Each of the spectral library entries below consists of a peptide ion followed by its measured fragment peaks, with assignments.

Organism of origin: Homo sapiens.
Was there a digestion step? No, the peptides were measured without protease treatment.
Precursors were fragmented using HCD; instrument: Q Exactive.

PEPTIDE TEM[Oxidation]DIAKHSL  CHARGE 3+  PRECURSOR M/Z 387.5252
```
84.045 [31] (imm. E-H2O)
84.081 [28] (imm. K-NH3)
86.097 [100] (imm. L/I)
101.071 [8]
102.055 [12] (imm. E)
104.071 [11]
110.072 [11] (imm. H)
120.081 [23]
122.081 [17]
129.102 [33]
132.102 [28] (y1)
134.081 [4]
136.076 [4]
140.071 [3]
159.077 [4]
167.082 [4]
173.092 [4]
185.092 [5]
187.071 [5]
195.076 [3]
200.103 [3]
201.087 [5]
201.123 [5] (y2-H2O)
203.103 [11] (a2)
213.087 [6] (b2-H2O)
219.134 [6] (y2)
231.098 [8] (b2)
249.148 [5]
263.070 [3]
267.159 [10]
334.709 [4] (y6++)
342.692 [5]
346.958 [4]
348.869 [10]
352.892 [6]
356.193 [6] (y3)
370.222 [5]
371.238 [4]
375.230 [14]
375.480 [5]
382.227 [3]
406.722 [8]
407.222 [9]
416.585 [4]
433.741 [5] (y8-CH4SO++)
435.238 [4]
449.272 [3]
465.604 [4]
465.737 [8] (y8++)
466.754 [3]
471.277 [4]
471.607 [10]
477.611 [10]
489.255 [6]
498.260 [4] (y9-CH4SO++)
499.275 [6]
521.253 [8] (y9-H2O++)
527.313 [5]
527.816 [6]
530.259 [4] (y9++)
531.278 [6]
555.325 [8] (y5)
591.860 [5]
783.430 [3] (y7)
```
Confidence: 99%

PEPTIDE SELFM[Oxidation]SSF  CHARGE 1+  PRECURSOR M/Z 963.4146
```
70.066 [6]
72.082 [9]
73.066 [18]
75.045 [8]
84.081 [13]
86.097 [25] (imm. L/I)
89.060 [10]
101.060 [5]
120.081 [17] (imm. F)
129.102 [21]
131.070 [13]
132.102 [6]
133.086 [7]
147.102 [39]
149.081 [8]
166.053 [6]
201.088 [5]
203.128 [6]
214.086 [13]
217.081 [16] (b2)
229.118 [11]
235.075 [25]
240.134 [6]
261.159 [6]
278.085 [5]
295.111 [27]
304.095 [5] (internal M[Oxidation]SS-H2O)
322.105 [7] (internal M[Oxidation]SS)
330.128 [6]
330.165 [39] (b3)
342.203 [14]
382.143 [10] (internal FM[Oxidation]S)
408.195 [14] (internal LFM[Oxidation])
449.241 [10] (a4)
451.164 [13]
469.176 [16] (y4-H2O)
477.238 [22] (b4)
487.185 [25] (y4)
495.227 [5] (internal LFM[Oxidation]S)
515.311 [8]
532.279 [7]
560.275 [8]
564.245 [6]
572.344 [8]
580.856 [100]
581.357 [20]
590.839 [7]
591.354 [5]
596.268 [7]
606.259 [11] (b5-H2O)
614.277 [9]
616.241 [7] (y5-H2O)
619.264 [5]
624.267 [13] (b5)
634.252 [13] (y5)
647.301 [7] (b6-CH4SO)
690.346 [6]
693.291 [5] (b6-H2O)
700.332 [6]
711.300 [6] (b6)
718.341 [9]
747.337 [6] (y6)
790.485 [5]
903.564 [10]
```
Confidence: 99%